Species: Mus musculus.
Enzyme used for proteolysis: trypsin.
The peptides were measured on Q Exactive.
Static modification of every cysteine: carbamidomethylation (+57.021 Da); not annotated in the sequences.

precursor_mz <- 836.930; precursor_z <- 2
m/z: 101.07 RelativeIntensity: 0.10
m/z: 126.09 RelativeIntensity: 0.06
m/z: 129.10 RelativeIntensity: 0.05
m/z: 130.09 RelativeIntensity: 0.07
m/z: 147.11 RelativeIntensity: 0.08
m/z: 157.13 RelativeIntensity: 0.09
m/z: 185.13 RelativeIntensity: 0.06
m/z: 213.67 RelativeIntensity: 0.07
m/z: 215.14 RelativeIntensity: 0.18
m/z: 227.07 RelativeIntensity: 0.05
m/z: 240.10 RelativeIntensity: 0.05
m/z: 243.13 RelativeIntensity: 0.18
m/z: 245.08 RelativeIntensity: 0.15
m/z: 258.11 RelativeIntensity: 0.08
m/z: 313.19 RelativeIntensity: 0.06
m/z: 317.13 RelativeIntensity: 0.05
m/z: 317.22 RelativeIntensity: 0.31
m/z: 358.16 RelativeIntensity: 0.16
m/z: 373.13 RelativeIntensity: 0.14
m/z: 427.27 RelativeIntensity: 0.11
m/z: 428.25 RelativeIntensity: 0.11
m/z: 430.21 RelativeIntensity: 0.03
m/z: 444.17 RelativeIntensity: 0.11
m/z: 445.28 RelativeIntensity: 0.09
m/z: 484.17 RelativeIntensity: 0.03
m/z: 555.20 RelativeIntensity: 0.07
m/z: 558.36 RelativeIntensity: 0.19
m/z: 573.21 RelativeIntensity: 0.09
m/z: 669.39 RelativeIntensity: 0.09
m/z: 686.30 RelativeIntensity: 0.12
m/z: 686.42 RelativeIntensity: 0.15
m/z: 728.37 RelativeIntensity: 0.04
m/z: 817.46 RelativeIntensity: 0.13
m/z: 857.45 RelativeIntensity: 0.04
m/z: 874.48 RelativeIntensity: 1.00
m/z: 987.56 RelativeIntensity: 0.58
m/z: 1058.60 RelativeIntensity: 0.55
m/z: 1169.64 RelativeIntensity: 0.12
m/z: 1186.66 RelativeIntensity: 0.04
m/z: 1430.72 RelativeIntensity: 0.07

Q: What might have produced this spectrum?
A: IEDEQALGMQLQK(+42.01)K, 99%

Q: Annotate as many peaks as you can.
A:
mz,ion
101.07,imm(Q)
126.09,imm(K(ac)-17)
129.10,y1-18
130.09,y1-17
147.11,y1
157.13,internal AL-28
185.13,internal AL
215.14,a2
227.07,internal ED-18
240.10,internal EQ-18
243.13,b2
245.08,internal ED
258.11,internal EQ
313.19,internal QAL
317.13,internal GMQ
317.22,y2
358.16,b3
373.13,internal DEQ
427.27,y3-18
428.25,y3-17
430.21,internal LGMQ
444.17,internal DEQA
445.28,y3
558.36,y4
669.39,y5-17
686.30,b6
686.42,y5
817.46,y6
857.45,y7-17
874.48,y7
987.56,y8
1058.60,y9
1169.64,y10-17
1186.66,y10
1430.72,y12

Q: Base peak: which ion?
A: The peak at m/z 874.48 belongs to y7, i.e. the last 7 residues (GMQLQKK), charge 1+.

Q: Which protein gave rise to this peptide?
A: Myosin-4 (Myh4, Q5SX39), residues 1098 to 1111; it is shared, with other genes numbering 1.